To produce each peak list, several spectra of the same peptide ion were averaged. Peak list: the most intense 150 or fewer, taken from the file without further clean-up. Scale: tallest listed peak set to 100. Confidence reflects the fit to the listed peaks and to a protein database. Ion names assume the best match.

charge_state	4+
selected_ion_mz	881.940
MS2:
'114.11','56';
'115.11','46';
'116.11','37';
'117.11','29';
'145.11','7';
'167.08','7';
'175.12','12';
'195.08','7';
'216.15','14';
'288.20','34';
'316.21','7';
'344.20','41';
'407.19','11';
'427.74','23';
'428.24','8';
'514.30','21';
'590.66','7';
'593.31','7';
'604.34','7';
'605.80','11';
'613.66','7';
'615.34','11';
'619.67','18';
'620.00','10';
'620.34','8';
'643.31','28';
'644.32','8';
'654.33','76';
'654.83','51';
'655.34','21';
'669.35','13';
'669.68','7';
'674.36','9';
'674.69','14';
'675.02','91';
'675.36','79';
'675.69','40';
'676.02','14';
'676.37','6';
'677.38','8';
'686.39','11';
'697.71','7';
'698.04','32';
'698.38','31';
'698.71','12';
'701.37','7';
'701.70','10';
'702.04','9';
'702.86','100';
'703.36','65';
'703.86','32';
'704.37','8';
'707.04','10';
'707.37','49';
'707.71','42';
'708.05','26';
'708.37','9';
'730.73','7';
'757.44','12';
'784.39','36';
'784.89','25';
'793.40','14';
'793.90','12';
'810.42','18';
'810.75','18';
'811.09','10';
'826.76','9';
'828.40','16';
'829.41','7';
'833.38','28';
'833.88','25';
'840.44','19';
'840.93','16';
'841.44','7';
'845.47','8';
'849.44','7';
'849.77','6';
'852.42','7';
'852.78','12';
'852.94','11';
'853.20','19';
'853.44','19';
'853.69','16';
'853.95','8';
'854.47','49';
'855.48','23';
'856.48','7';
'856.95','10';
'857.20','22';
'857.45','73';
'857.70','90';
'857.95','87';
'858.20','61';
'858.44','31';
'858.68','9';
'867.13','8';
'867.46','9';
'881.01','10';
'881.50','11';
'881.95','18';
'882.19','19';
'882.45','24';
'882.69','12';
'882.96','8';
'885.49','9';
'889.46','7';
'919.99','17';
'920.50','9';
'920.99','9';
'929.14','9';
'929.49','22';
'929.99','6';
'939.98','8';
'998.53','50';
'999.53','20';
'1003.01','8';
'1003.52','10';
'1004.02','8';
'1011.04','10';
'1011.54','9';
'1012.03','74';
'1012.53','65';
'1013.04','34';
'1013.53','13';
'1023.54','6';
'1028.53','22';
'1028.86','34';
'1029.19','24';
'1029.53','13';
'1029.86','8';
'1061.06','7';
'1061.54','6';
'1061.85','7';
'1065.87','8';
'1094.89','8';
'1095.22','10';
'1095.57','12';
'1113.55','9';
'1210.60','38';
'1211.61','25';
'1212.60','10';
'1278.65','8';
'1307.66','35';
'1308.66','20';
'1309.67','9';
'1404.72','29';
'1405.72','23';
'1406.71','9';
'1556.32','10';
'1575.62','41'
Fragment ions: y1 175.12, y2 288.20, y4 514.30, y5 615.34, y6 686.39, y8 854.47, y8++ 427.74, y10 998.53, y11 1113.55, y12 1210.60, y12++ 605.80, y13 1307.66, y13++ 654.33, y14 1404.72, y14++ 702.86, b1 216.15, b2 344.20, b5 643.31, b7 828.40, b13++ 885.49, b13+++ 590.66, y6-NH3 669.35, b14-H3PO4++ 919.99, b16-H3PO4++ 1012.03, a2 316.21, precursor-H3PO4++++ 857.45, precursor++++ 881.95, int PPPD 407.19, whole tag 145.11, reporter ion 114.11, reporter ion 115.11, reporter ion 116.11, reporter ion 117.11, y8++ M+1 428.24, b5 M+1 644.32, y13++ M+1 654.83, y13++ M+2 655.34, y14++ M+1 703.36, y14++ M+2 703.86, y14++ M+3 704.37, b7 M+1 829.41, y8 M+1 855.48, y8 M+2 856.48, precursor-H3PO4++++ M+1 857.70, precursor-H3PO4++++ M+2 857.95, precursor-H3PO4++++ M+3 858.20, precursor++++ M+1 882.19, precursor++++ M+2 882.45, precursor++++ M+3 882.69, b14-H3PO4++ M+1 920.50, b14-H3PO4++ M+2 920.99, y10 M+1 999.53, b16-H3PO4++ M+1 1012.53, b16-H3PO4++ M+2 1013.04, b16-H3PO4++ M+3 1013.53, y12 M+1 1211.61, y12 M+2 1212.60, y13 M+1 1308.66, y13 M+2 1309.67, y14 M+1 1405.72, y14 M+2 1406.71
Possible peptides:
1. (itraq4)-AQPSDNAPEK(itraq4)GNK(itraq4)S(ph)PSPPPDGSPAATPEIR: 90%
2. (itraq4)-AQPSDNAPEK(itraq4)GNK(itraq4)SPS(ph)PPPDGSPAATPEIR: 10%
Same sequence; the site is what is uncertain.
Modifications: an iTRAQ 4-plex tag on the N-terminus, an iTRAQ 4-plex tag on K10, an iTRAQ 4-plex tag on K13 and phosphorylation on S14 | Theoretical neutral mass: 3523.7310 Da | Protein's organism: Mus musculus | Stretches of unproven order: P3-D5, N6-A7, P8-K13, S14-S16, G21-S22, P23-A24, P27-E28

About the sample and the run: The sample was prepared from Mus musculus. Precursors were fragmented using HCD.